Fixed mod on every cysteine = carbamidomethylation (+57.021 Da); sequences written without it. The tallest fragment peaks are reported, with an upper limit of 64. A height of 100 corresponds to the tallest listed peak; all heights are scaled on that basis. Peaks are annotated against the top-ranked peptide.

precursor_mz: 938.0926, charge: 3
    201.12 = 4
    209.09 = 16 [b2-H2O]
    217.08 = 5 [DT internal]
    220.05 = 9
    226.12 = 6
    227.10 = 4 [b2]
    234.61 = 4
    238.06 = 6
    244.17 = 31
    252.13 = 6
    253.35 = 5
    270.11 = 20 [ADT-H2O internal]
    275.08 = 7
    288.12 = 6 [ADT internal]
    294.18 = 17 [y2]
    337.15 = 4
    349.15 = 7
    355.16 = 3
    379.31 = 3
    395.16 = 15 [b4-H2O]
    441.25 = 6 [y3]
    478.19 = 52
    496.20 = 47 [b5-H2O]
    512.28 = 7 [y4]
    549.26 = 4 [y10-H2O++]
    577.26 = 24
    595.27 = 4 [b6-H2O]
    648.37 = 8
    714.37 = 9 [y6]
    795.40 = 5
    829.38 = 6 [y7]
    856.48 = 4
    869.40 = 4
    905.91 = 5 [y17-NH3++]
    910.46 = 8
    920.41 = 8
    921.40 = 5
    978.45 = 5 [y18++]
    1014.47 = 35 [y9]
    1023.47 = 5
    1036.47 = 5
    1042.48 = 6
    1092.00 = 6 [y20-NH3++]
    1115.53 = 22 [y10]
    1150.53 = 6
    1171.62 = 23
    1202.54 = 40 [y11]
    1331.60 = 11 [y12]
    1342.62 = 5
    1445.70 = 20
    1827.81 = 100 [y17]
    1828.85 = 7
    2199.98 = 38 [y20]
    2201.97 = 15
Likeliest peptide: EPADTVEDKPPSSQESTGQDMAAFFK [99%]
Mods: none; Theoretical neutral mass: 2811.2545 Da; Intensity explained: 59%; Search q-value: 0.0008; Source protein: Eukaryotic translation initiation factor 4E nuclear import factor 1 (NEMVEDRAFT_v1g248360, A7T0K1); Protein's organism: Nematostella vectensis; Measured neutral mass: 2811.256 Da; Residues whose order the peaks leave open: E1-P2, A3-V6, E7-D8, P10-Q14, G18-Q19, M21-A22, F25-K26

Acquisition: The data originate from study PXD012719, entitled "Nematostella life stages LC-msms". In terms of species, the sample is from Nematostella vectensis. The enzyme used for digestion was trypsin. The experiment used Q Exactive as its mass spectrometer. The software merged each recognised isotope cluster into one peak at charge 1.